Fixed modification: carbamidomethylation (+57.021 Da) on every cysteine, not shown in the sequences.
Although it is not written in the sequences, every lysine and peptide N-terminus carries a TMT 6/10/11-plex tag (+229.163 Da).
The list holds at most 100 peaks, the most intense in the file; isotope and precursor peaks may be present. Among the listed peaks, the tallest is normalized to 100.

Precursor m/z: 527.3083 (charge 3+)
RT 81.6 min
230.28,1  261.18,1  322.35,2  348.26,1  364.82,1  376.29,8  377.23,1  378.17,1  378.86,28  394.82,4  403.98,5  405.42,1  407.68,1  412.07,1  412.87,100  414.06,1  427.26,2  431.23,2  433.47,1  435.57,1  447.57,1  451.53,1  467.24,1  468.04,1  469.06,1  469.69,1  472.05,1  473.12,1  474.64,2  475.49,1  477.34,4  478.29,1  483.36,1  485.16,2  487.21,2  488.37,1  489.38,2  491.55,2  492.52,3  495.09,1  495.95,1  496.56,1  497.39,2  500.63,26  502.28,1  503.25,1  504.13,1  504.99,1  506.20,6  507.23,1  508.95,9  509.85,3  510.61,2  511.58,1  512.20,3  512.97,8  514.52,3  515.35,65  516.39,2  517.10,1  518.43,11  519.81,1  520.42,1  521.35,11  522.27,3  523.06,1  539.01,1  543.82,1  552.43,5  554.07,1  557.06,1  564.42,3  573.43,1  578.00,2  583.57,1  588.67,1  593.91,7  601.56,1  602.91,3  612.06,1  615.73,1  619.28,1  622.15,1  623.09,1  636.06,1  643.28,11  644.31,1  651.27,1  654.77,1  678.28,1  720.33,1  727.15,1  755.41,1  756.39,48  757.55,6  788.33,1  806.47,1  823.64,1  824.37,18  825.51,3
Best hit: GDQLIPYSTK (99%)
Mods: only the fixed ones | Elemental formula: C66[13C]8H120N14[15N]2O21 | Mass error: +0.5 ppm | Bonds covered: 6 of 9 | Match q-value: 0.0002 | From protein: Transmembrane protein 43 (Tmem43, Q9DBS1) | Protein positions: 269-278 | Taxon: Mus musculus | Neutral mass: 1578.903 Da | Residues the ladder does not order: G1-L4
Fragment assignments: 376.29 = y1 | 377.23 = y1 isotope | 378.86 = b5^2+ | 412.87 = y5^2+ | 427.26 = b6^2+ | 477.34 = y2 | 478.29 = y2 isotope | 508.95 = b7^2+ | 512.20 = b3-18 | 521.35 = precursor-18^3+ | 552.43 = b8^2+ | 564.42 = y3 | 593.91 = b9-18^2+ | 602.91 = b9^2+ | 643.28 = b4 | 644.31 = b4 isotope | 756.39 = b5 | 757.55 = b5 isotope | 824.37 = y5 | 825.51 = y5 isotope

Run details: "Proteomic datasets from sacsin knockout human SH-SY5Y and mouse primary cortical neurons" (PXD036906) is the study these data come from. organism=Mus musculus. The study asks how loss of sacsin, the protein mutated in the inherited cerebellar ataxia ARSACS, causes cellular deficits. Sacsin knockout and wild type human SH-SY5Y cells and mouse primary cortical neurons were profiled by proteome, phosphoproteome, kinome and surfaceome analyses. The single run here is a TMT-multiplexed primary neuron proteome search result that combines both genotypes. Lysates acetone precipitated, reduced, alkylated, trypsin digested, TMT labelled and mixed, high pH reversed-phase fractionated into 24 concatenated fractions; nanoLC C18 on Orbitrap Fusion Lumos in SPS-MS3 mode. The proteins underwent trypsin digestion. Fragment ions were generated by CID. The fragment scans are low resolution (about ±0.5 m/z).